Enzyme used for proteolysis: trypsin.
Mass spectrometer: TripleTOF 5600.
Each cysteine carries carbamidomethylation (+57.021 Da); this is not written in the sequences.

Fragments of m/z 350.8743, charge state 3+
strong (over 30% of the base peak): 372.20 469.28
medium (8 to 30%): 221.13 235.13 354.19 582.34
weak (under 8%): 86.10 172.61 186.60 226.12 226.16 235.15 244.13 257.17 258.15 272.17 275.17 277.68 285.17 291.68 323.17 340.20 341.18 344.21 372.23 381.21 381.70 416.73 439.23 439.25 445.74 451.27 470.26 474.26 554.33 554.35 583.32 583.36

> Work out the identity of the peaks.
imm L/I: 86.10
b3²⁺: 186.60
b4-H2O²⁺: 226.12
b4²⁺: 235.13
y4²⁺: 235.15
a2: 257.17
y2-NH3: 258.15
y2: 275.17
b2: 285.17
b5²⁺: 291.68
internal PPQ: 323.17
b6²⁺: 340.20
a3: 344.21
b3-H2O: 354.19
b3: 372.20
y3: 372.23
y8-NH3²⁺: 439.25
y4-H2O: 451.27
y4: 469.28
b5: 582.34

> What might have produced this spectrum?
- RQSPLPPQK (99%)

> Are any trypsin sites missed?
The count is 1, after R1.

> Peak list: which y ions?
y2, y3 and y4.

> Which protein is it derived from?
Protein SET (SET, Q01105), residues 5 to 13.

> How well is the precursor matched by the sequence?
Computed m/z 350.8733, giving +2.7 ppm error.